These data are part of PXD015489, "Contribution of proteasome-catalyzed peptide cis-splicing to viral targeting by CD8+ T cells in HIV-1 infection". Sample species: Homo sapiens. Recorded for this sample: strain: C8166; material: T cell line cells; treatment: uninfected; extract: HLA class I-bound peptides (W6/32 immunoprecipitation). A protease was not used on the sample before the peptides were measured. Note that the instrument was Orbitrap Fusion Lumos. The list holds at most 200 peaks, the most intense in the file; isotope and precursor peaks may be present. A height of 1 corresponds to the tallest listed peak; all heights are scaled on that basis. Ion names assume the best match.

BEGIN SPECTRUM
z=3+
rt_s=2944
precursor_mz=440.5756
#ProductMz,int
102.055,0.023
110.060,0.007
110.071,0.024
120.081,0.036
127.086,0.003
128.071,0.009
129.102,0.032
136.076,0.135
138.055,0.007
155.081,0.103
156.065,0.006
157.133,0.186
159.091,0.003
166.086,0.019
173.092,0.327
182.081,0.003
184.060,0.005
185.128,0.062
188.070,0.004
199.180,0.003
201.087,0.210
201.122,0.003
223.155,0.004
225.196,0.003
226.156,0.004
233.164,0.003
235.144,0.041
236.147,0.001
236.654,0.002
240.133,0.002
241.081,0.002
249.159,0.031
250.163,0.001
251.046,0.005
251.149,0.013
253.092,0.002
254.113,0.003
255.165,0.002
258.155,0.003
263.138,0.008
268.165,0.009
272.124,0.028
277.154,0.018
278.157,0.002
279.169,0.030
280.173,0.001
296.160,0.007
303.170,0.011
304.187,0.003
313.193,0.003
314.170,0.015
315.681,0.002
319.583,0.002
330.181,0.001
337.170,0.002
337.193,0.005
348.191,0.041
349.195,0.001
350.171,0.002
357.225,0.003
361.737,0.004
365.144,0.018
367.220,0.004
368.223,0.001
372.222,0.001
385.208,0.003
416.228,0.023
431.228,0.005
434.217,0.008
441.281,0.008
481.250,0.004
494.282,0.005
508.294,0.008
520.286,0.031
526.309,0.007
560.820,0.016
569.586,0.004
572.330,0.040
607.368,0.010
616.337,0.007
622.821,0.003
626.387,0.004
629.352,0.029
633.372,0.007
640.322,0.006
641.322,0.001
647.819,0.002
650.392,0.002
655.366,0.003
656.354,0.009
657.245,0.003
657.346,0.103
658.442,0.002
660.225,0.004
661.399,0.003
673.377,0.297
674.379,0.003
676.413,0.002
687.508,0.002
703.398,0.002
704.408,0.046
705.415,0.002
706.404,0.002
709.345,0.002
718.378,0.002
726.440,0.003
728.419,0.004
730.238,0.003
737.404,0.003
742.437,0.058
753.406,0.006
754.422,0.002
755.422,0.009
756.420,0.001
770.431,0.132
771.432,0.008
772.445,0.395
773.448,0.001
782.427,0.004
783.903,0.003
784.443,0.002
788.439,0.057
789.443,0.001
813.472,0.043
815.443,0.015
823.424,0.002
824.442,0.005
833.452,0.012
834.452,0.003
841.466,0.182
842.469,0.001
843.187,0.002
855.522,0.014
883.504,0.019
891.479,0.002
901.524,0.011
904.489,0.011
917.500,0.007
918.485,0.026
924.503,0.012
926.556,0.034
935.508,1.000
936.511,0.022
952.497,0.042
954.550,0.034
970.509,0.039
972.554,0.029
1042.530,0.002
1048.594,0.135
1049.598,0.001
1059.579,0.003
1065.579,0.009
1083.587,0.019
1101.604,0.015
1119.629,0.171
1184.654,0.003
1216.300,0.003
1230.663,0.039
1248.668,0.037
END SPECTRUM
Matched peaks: 166.086 (y1 +F) | 279.169 (y2 +L) | 416.228 (y3 +H) | 572.330 (y4 +R) | 673.377 (y5 +T) | 337.193 (y5 2+) | 772.445 (y6 +V) | 935.508 (y7 +Y) | 1048.594 (y8 +I) | 1119.629 (y9 +A) | 1248.668 (y10 +E) | 201.087 (b2 +AE) | 272.124 (b3 +A) | 385.208 (b4 +I) | 904.489 (b8) | 655.366 (y5-H2O) | 656.354 (y5-NH3) | 755.422 (y6-NH3) | 917.500 (y7-H2O) | 918.485 (y7-NH3) | 1230.663 (y10-H2O) | 254.113 (b3-H2O) | 173.092 (a2) | 157.133 (int(AI-CO)) | 185.128 (int(AI)) | 201.122 (int(VT)) | 223.155 (int(HL-CO)) | 235.144 (int(YV-CO)) | 249.159 (int(IY-CO)) | 251.149 (int(HL)) | 258.155 (int(TR)) | 263.138 (int(YV)) | 277.154 (int(IY)) | 296.160 (int(EAI-H2O)) | 314.170 (int(EAI)) | 348.191 (int(AIY)) | 357.225 (int(VTR)) | 494.282 (int(VTRH)) | 520.286 (int(YVTR)) | 102.055 (immonium E) | 110.071 (immonium H) | 120.081 (immonium F) | 136.076 (immonium Y) | 236.147 (int(YV-CO) isotope) | 250.163 (int(IY-CO) isotope) | 278.157 (int(IY) isotope) | 280.173 (y2 isotope) | 349.195 (int(AIY) isotope) | 674.379 (y5 isotope) | 756.420 (y6-NH3 isotope) | 773.448 (y6 isotope) | 936.511 (y7 isotope) | 1049.598 (y8 isotope)
Sequences that fit: {"AEAIYVTRHLF": "confident, 99%"}
Modified residues: none
Chemical formula: C62H94N16O16
Precursor mass error: +1.2 ppm
Intensity explained: 72%
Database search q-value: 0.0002
Protein: Nucleoporin Nup43 (NUP43, Q8NFH3)
Residues: 369-379
Protein's organism: Homo sapiens
Observed mass: 1318.705 Da
Order not fixed by the main ion series: none